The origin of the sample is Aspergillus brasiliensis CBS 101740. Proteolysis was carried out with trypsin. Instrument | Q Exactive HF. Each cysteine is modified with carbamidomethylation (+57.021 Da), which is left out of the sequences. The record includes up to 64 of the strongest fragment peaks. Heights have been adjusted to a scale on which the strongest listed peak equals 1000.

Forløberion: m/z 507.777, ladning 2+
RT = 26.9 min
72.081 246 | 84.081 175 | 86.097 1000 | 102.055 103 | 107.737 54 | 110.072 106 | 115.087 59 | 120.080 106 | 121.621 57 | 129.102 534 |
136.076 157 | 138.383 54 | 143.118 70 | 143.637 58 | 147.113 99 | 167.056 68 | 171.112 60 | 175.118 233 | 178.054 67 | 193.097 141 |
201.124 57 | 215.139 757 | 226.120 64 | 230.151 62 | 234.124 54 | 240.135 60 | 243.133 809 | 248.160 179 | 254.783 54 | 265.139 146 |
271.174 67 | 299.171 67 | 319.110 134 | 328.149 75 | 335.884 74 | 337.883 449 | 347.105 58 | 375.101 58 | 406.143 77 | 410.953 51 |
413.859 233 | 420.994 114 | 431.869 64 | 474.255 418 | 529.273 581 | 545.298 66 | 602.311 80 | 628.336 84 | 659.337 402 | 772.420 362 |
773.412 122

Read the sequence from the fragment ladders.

Precursor record: m/z 507.777 | charge 2+ | neutral mass 1013.539 Da.

y ladder, starting at 19.018 for water plus a proton, read from the C-terminus:
y1 147.113: +128.095 = K
y2 248.160: +101.047 = T
y4 474.255: +226.095 = a gap that could be E + P
y5 545.298: +71.043 = A
y6 602.311: +57.013 = G
y7 659.337: +57.026 = G
y8 772.420: +113.083 = L/I
Mass difference, last y ion to MH+: 242.13 = a gap that could be E + L/I, or K + N

Combined: [242.13 Da]LGGA[226.095 Da]TK. These steps give only the mass of each gap. Any L could be I.

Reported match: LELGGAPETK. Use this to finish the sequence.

242.13 = LE (calculated 242.127)
226.095 = PE (calculated 226.095)
The peptide's calculated mass is 1013.539 Da.

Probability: 99%
Fragment matches: 147.113: y(1), 248.160: y(2), 474.255: y(4), 545.298: y(5), 602.311: y(6), 659.337: y(7), 772.420: y(8), 243.133: b(2), 129.102: y(1)-H2O, 230.151: y(2)-H2O, 215.139: a(2), 143.118: internal LG-CO, 171.112: internal LG, 226.120: internal GAP, 299.171: internal LGGA, 328.149: internal PET, 84.081: Imm-K-NH3, 86.097: Imm-L/I, 102.055: Imm-E